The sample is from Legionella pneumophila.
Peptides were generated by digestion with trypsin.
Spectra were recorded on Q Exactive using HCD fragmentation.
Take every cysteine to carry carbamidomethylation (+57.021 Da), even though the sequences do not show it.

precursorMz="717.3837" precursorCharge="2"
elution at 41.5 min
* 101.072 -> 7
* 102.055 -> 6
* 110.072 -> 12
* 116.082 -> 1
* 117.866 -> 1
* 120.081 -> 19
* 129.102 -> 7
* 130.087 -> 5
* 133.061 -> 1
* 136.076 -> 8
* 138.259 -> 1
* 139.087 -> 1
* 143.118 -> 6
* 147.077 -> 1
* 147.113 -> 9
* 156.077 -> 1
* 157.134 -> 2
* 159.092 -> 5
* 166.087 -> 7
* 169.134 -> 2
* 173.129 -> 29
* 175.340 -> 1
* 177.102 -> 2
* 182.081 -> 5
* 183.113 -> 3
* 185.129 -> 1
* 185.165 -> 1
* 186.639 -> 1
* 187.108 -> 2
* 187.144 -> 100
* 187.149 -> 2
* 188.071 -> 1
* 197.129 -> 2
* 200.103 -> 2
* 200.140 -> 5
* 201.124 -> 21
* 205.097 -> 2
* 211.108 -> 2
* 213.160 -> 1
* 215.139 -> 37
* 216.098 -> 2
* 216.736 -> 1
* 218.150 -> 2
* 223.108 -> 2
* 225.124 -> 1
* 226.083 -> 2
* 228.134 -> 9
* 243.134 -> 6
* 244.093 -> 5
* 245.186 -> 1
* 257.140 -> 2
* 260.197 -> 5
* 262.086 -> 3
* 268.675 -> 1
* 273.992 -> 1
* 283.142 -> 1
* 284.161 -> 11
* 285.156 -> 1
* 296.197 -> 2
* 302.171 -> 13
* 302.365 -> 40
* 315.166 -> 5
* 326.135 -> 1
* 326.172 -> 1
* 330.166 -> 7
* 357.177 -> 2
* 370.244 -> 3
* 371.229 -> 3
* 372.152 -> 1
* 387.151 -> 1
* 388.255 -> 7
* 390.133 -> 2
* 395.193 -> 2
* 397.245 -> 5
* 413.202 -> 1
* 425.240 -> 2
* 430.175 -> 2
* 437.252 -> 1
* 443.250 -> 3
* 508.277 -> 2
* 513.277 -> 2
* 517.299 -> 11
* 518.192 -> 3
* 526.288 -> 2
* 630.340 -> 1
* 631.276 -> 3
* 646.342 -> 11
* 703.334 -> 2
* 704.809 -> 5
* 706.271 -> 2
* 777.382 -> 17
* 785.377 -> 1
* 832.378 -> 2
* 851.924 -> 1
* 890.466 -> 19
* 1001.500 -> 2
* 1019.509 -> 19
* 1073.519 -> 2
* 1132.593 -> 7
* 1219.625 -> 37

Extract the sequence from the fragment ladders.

The neutral mass of the precursor (m/z 717.3837, 2+) is 1432.753 Da.

From the C-terminus, the y series, with water plus one proton (19.018) as its origin:
y1 147.113: +128.095 = K
y2 260.197: +113.084 = L/I
y3 388.255: +128.058 = Q
y4 517.299: +129.044 = E
y5 646.342: +129.043 = E
y6 777.382: +131.040 = M
y7 890.466: +113.084 = L/I
y8 1019.509: +129.043 = E
y9 1132.593: +113.084 = L/I
y10 1219.625: +87.032 = S
The whole peptide (MH+) lies 214.14 above the last y ion, matching a mass that would fit L/I + T

b series read N-terminus first; origin at a proton (1.007):
b2 215.139: +214.132 = a mass that would fit L/I + T
b3 302.171: +87.032 = S

Putting the steps together: (214.132 Da)SLELMEEQLK. This is not a full sequence. I and L are not distinguished.

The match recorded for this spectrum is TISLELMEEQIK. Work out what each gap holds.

TI accounts for the 214.132 gap (calc. 214.132).
Its calculated mass is 1432.748 Da, and the precursor gives 1432.753.

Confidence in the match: very high, 99%
Peak labels: Q immonium 101.072, E immonium 102.055, y1-H2O 129.102, y1-NH3 130.087, y1 147.113, internal IS-CO 173.129, internal IS-H2O 183.113, a2 187.144, b2-H2O 197.129, internal IS 201.124, b2 215.139, internal LE-H2O 225.124, internal LE 243.134, y2 260.197, b3-H2O 284.161, b3 302.171, internal SLE 330.166, y3-H2O 370.244, y3-NH3 371.229, internal EEQ 387.151, y3 388.255, internal MEE 390.133, b4-H2O 397.245, internal ISLE 443.250, y4 517.299, internal MEEQ 518.192, b5-H2O 526.288, y5 646.342, y6 777.382, y7 890.466, y8-H2O 1001.500, y8 1019.509, y9 1132.593, y10 1219.625